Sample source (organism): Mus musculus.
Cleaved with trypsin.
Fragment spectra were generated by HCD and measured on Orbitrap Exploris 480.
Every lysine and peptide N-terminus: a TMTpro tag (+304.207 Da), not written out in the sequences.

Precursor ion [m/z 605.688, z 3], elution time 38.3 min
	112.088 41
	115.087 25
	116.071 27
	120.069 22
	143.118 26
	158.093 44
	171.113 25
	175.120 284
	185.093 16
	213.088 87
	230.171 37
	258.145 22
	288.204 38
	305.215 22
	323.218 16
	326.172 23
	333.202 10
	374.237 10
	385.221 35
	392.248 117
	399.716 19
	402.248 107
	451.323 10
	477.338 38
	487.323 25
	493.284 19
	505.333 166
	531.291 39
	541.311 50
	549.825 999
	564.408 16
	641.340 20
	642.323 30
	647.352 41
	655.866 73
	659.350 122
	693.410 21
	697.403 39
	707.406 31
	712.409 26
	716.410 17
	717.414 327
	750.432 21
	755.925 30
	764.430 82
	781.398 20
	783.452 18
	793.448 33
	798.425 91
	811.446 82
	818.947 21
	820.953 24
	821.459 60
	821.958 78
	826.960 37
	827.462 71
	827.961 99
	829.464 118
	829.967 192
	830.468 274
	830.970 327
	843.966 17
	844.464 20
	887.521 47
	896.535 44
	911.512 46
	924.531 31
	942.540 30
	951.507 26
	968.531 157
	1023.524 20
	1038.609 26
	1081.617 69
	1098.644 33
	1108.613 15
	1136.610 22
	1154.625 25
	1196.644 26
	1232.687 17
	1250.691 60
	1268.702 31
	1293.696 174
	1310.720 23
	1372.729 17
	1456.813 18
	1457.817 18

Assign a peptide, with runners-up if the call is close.
* SLPDLGLRQENIR [99%]

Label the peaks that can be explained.
| m/z | ion |
|---|---|
| 549.825 | y9^2 |
| 717.414 | b4 |
| 175.120 | y1 |
| 1293.696 | y11-17 |
| 505.333 | b2 |
| 968.531 | y8-17 |
| 659.350 | y5 |
| 392.248 | b1 |
| 402.248 | y3 |
| 798.425 | y6-17 |
| 213.088 | int(PD) |
| 764.430 | b11^2 |
| 655.866 | y11^2 |
| 1081.617 | y9-17 |
| 541.311 | y9-17^2 |
| 887.521 | b6 |
| 911.512 | y7-17 |
| 158.093 | y1-17 |
| 112.088 | imm(R-17) |
| 647.352 | y11-17^2 |
| 531.291 | y4 |
| 477.338 | a2 |
| 288.204 | y2 |
| 385.221 | y3-17 |
| 1098.644 | y9 |
| 707.406 | b10^2 |
| 642.323 | y5-17 |
| 1196.644 | y10-17 |
| 143.118 | int(LG-28) |
| 712.409 | y12^2 |
| 487.323 | b2-18 |
| 171.113 | int(LG) |
| 326.172 | int(LPD) |
| 1310.720 | y11 |
| 305.215 | intact tag |
| 641.340 | y5-18 |
| 493.284 | y8^2 |
| 399.716 | y6-17^2 |
| 185.093 | int(PD-28) |

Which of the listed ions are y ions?
y1, y2, y3, y4, y5, y8, y9, y11 and y12.

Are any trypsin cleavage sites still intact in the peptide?
1 altogether: after R8.

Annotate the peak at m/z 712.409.
The peak at m/z 712.409 belongs to y12^2, i.e. the last 12 residues (LPDLGLRQENIR), charge 2+.

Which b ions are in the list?
b1, b2, b4, b6, b10 and b11.